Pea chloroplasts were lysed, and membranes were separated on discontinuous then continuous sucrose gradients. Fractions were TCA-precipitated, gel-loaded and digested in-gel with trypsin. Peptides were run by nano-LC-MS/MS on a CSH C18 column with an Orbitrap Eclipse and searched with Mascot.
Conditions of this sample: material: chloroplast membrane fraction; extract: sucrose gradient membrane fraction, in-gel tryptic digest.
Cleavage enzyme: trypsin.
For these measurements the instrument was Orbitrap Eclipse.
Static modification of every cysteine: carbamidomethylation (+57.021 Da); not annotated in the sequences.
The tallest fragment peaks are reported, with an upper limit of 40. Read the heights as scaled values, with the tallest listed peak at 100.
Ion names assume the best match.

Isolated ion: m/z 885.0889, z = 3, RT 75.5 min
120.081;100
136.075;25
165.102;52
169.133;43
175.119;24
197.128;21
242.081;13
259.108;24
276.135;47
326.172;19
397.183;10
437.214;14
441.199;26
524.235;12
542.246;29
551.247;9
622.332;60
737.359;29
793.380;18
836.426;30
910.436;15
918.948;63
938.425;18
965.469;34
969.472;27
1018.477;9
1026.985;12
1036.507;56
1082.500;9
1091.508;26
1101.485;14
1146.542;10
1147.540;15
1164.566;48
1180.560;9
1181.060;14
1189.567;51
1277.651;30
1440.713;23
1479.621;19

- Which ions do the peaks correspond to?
  imm F (120.08) | y16 2+ (918.95) | y5 (622.33) | y9 (1036.51) | y21 2+ (1189.57) | y10 (1164.57) | b2 (276.14) | int. PV-CO (169.13) | y8 (965.47) | y7 (836.43) | y11 (1277.65) | y6 (737.36) | int. PVEDT (542.25) | y17 2+ (969.47) | y19 2+ (1091.51) | int. PVED (441.20) | imm Y (136.08) | b2-NH3 (259.11) | y1 (175.12) | y12 (1440.71) | int. PV (197.13) | int. PVE (326.17) | y21 3+ (793.38) | y10-NH3 (1147.54) | y16-NH3 2+ (910.44) | y21-NH3 2+ (1181.06) | y3 (437.21) | y18 2+ (1026.99) | int. PNGQ (397.18) | y19-H2O 2+ (1082.50) | y21-H2O 2+ (1180.56)

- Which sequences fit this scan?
  FQPVEDTPNGQYLQAEVDGKFDR
Probability correct: 99%